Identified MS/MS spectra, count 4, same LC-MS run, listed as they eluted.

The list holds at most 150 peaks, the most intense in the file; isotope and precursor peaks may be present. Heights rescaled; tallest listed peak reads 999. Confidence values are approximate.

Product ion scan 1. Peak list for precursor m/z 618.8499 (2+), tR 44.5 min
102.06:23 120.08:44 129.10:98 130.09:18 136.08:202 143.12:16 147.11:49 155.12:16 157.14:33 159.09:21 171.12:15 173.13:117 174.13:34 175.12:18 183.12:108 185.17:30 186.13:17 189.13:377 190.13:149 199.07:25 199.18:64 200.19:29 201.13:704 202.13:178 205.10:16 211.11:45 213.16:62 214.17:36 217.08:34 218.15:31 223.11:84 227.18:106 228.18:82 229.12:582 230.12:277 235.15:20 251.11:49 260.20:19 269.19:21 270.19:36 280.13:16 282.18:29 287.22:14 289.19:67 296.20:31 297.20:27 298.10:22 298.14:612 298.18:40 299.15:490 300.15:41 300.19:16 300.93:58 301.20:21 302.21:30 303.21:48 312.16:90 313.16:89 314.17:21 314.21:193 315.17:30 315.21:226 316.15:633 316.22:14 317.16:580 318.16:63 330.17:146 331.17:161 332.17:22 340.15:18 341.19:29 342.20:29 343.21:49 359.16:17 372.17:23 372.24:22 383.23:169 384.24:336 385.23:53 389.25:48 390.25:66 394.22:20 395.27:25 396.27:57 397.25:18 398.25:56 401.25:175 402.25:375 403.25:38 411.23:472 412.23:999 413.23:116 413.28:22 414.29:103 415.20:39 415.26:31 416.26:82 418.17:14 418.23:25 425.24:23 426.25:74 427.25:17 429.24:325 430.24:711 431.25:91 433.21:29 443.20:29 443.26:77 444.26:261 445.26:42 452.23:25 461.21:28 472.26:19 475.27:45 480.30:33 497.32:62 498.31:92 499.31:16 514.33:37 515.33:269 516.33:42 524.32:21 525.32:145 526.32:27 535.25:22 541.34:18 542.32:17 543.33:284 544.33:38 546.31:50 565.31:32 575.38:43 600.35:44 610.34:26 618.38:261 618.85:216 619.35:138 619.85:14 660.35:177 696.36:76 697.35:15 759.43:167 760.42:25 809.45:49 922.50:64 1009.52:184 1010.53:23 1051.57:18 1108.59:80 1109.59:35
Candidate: KGELLMIYNR
Confidence in the match: strong
Lower-ranked matches: none
Molecular formula: C55H93N15O15S; Monoisotopic mass: 1235.6696 Da; Precursor mass error: +12.6 ppm; Explained intensity: 13%; Measured neutral mass: 1235.685 Da
Matched peaks:
298.14: b3-NH3
411.23: b4-NH3
618.85: precursor++
136.08: imm(Y)
619.35: precursor++ 13C
1108.59: y9
696.36: y5
1109.59: y9 13C
565.31: y4
315.17: b3
610.34: precursor-NH3++
452.23: y3
102.06: imm(E)
524.32: b5-NH3
175.12: y1
541.34: b5
1051.57: y8
186.13: b2
697.35: y5 13C
619.85: precursor++ 13C2
Further peaks fit a co-eluting peptide: EVSYVNAWAAK, charge 2, m/z 619.32; its peaks: y1 147.11, y2 218.15, b2 229.12, y3 289.19, b3 316.15, y4 475.27, y6 660.35, y7 759.43, y9 1009.52

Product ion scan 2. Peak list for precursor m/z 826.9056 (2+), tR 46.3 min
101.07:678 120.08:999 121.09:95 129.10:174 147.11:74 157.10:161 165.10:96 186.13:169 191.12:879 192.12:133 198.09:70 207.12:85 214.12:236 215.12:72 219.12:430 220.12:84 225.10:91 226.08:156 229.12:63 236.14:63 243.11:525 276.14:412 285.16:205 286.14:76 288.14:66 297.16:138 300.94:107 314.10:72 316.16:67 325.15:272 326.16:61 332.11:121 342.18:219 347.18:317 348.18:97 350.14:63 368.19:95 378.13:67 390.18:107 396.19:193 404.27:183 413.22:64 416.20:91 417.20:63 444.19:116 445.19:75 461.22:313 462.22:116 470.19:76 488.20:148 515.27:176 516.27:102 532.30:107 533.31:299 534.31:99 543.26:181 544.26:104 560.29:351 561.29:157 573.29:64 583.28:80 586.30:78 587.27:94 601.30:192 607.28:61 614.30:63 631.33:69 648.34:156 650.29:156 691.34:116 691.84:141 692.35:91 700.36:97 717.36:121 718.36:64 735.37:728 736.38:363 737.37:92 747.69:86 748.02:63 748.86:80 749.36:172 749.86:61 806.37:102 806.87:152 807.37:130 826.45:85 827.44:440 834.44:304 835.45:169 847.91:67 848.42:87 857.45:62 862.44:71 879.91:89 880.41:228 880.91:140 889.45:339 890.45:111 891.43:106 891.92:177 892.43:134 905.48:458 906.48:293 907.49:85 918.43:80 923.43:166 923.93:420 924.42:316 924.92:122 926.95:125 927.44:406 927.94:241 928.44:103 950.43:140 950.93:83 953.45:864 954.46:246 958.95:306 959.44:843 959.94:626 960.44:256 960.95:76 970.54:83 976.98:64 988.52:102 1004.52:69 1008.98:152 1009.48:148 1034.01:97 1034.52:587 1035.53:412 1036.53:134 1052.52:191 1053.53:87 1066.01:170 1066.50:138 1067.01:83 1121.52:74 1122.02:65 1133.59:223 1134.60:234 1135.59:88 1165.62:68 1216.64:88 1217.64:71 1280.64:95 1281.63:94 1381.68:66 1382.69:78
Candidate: GVESDIVPATGM[+15.9949]AFDK
Confidence in the match: strong
Lower-ranked matches: none
Molecular formula: C71H113N17O26S; Monoisotopic mass: 1651.7763 Da; Precursor mass error: +12.3 ppm; Explained intensity: 17%; Source protein: UDP-N-acetylglucosamine--N-acetylmuramyl-(pentapeptide) pyrophosphoryl-undecaprenol N-acetylglucosamine transferase (murG, A0AB35FYG8); Species: Leuconostoc gelidum; Measured neutral mass: 1651.797 Da
Matched peaks:
120.08: imm(F)
953.45: y9
889.45: y9-CH4SO
954.46: y9 13C
601.30: b6
1052.52: y10
129.10: a2
157.10: b2
488.20: b5
890.45: y9-CH4SO 13C
988.52: y10-CH4SO
700.36: b7
1280.64: y12
121.09: imm(F) 13C
1281.63: y12 13C
1216.64: y12-CH4SO
1053.53: y10 13C
748.86: y14++
583.28: b6-H2O
286.14: b3
470.19: b5-H2O
147.11: y1
1217.64: y12-CH4SO 13C
1165.62: y11
573.29: a6

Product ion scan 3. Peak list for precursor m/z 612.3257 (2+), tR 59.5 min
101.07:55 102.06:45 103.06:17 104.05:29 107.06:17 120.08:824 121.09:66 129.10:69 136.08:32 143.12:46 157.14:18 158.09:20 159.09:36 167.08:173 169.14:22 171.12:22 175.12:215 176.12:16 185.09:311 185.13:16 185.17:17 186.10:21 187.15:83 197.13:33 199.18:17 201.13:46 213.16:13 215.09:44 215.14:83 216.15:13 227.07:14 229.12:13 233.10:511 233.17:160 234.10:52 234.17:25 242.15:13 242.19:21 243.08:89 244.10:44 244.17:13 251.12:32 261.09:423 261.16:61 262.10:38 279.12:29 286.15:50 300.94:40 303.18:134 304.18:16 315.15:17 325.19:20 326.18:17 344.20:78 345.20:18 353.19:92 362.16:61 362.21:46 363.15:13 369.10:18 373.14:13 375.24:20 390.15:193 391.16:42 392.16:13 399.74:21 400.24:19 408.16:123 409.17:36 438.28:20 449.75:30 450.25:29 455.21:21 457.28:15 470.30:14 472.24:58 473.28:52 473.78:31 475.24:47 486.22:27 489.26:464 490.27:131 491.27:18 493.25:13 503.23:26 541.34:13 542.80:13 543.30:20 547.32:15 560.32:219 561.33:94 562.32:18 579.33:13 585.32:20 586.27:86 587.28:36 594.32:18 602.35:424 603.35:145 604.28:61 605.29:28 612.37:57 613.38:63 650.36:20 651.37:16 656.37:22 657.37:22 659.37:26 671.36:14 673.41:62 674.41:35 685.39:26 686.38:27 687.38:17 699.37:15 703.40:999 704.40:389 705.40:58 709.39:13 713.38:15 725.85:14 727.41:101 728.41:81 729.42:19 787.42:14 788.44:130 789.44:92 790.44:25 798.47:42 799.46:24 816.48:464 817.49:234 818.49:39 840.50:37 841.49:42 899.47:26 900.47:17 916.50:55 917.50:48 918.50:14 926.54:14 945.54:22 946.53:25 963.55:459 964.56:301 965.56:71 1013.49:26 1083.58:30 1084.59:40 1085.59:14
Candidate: EMFLTLWQR
Confidence in the match: very strong
Lower-ranked matches: none
Molecular formula: C57H86N14O14S; Monoisotopic mass: 1222.6169 Da; Precursor mass error: +16.3 ppm; Explained intensity: 71%; Measured neutral mass: 1222.637 Da
Matched peaks:
703.40: y5
120.08: imm(F)
233.10: a2
816.48: y6
489.26: y3
963.55: y7
602.35: y4
261.09: b2
704.40: y5 13C
964.56: y7 13C
817.49: y6 13C
175.12: y1
390.15: b3-H2O
233.17: internal FL-CO
603.35: y4 13C
303.18: y2
490.27: y3 13C
408.16: b3
243.08: b2-H2O
187.15: internal LT-CO
215.14: internal LT
344.20: internal FLT-H2O
965.56: y7 13C2
121.09: imm(F) 13C
261.16: internal FL
705.40: y5 13C2
472.24: y3-NH3
101.07: imm(Q)
234.10: a2 13C
473.28: y7-H2O++
286.15: y2-NH3
362.21: internal FLT
102.06: a1
391.16: b3-H2O 13C
798.47: y6-H2O
818.49: y6 13C2
262.10: b2 13C
159.09: imm(W)
409.17: b3 13C
197.13: internal LT-H2O
251.12: internal MF-CO
473.78: y7-H2O++ 13C
104.05: imm(M)
279.12: internal MF
686.38: y5-NH3
503.23: b4-H2O
685.39: y5-H2O
234.17: internal FL-CO 13C
946.53: y7-NH3
799.46: y6-NH3
945.54: y7-H2O
399.74: y6-H2O++
158.09: y1-NH3
585.32: y4-NH3
400.24: y6-H2O++ 13C
491.27: y3 13C2
345.20: internal FLT-H2O 13C
687.38: y5-NH3 13C
315.15: internal WQ
176.12: y1 13C
304.18: y2 13C
493.25: internal MFLT
392.16: b3-H2O 13C2
216.15: internal LT 13C

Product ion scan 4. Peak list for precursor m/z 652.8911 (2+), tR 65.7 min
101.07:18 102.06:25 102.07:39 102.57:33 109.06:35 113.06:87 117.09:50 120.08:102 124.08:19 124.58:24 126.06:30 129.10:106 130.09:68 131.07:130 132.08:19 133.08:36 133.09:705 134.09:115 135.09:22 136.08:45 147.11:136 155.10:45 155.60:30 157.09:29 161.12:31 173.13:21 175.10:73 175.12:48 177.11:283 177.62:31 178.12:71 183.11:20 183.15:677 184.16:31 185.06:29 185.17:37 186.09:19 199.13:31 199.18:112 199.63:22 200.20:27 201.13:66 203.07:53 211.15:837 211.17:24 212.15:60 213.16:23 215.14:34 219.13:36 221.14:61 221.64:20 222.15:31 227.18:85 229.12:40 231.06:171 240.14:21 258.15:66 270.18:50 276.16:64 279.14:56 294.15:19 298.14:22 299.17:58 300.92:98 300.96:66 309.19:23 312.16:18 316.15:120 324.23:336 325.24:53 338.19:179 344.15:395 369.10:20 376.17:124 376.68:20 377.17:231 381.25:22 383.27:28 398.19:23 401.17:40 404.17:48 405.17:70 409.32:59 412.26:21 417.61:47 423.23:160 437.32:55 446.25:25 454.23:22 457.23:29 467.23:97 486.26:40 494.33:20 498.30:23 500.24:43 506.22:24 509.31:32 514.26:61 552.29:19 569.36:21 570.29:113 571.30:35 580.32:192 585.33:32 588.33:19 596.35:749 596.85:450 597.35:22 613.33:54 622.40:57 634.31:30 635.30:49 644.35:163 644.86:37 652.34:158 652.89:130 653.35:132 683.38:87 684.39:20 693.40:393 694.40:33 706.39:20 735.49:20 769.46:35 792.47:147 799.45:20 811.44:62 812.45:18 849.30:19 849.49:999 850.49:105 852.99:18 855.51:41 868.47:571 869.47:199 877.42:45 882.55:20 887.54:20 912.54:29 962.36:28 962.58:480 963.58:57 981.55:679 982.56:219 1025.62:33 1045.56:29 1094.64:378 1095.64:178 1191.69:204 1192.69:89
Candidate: IPLLGQLFFEK
Confidence in the match: very strong
Lower-ranked matches: none
Molecular formula: C65H101N13O15; Monoisotopic mass: 1303.7540 Da; Precursor mass error: +10.4 ppm; Explained intensity: 47%; Measured neutral mass: 1303.768 Da
Matched peaks:
211.15: b2
596.35: y10++
981.55: y8
183.15: a2
868.47: y7
596.85: y10++ 13C
1094.64: y9
324.23: b3
982.56: y8 13C
1191.69: y10
869.47: y7 13C
1095.64: y9 13C
423.23: y3
147.11: y1
570.29: y4
199.18: internal LL-CO
129.10: y1-H2O
120.08: imm(F)
1192.69: y10 13C
683.38: y5
227.18: internal LL
130.09: y1-NH3
258.15: y2-H2O
276.16: y2
811.44: y6
212.15: b2 13C
409.32: a4
299.17: internal LGQ
622.40: b6
437.32: b4
325.24: b3 13C
571.30: y4 13C
184.16: a2 13C
446.25: internal GQLF
102.06: imm(E)
381.25: internal PLLG
412.26: internal LLGQ
882.55: b8
494.33: b5
735.49: b7
684.39: y5 13C
552.29: y4-H2O
186.09: internal GQ
101.07: imm(Q)
812.45: y6 13C
Further peaks fit a co-eluting peptide: DDILGVILEYR, charge 2, m/z 653.36; its peaks: y1 175.12, b2 231.06, y2 338.19, b3 344.15, b4 457.23, b5 514.26, y4 580.32, b6 613.33, y5 693.40, y6 792.47, y7 849.49, y8 962.58

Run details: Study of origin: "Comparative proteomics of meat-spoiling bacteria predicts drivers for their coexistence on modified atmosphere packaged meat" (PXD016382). Conditions of this sample: material: bacterial cells; medium: meat simulation medium; time: exponential growth phase. The protein sample was treated with trypsin for digestion. Acquired on Q Exactive HF-X with HCD.